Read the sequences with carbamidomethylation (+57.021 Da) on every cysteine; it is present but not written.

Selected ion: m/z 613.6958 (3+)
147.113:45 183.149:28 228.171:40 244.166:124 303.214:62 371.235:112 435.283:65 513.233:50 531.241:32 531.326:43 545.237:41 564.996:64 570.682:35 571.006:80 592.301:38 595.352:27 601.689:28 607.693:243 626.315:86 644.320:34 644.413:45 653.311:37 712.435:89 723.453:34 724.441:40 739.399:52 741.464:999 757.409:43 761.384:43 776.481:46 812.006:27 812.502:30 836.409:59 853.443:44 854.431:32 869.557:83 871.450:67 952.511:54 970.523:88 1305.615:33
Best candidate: ESAKDIINVKPLIDRK - 0.99
Modifications: none
Precursor mass error: +1.6 ppm
Share of listed intensity explained: 82%
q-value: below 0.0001
Precursor neutral mass: 1838.066 Da
Marked peaks: 147.11 (y1), 303.21 (y2), 531.33 (y4), 644.41 (y5), 741.46 (y6), 371.24 (y6++), 869.56 (y7), 435.28 (y7++), 712.44 (y12++), 776.48 (y13++), 812.01 (y14++), 570.68 (y15+++), 531.24 (b5), 644.32 (b6), 757.41 (b7), 871.45 (b8), 970.52 (b9), 723.45 (y6-H2O), 724.44 (y6-NH3), 513.23 (b5-H2O), 626.32 (b6-H2O), 739.40 (b7-H2O), 853.44 (b8-H2O), 854.43 (b8-NH3), 952.51 (b9-H2O), 607.69 (parent-H2O+++), 228.17 (int. VK), 595.35 (int. PLIDR), 812.50 (y14++ isotope)

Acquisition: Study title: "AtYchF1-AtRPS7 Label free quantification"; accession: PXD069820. The sample was sourced from Arabidopsis thaliana. Sample conditions: material: whole seedlings; time: 11 days old. The enzyme used for digestion was trypsin. How were the spectra acquired? On Orbitrap Fusion Lumos, using HCD.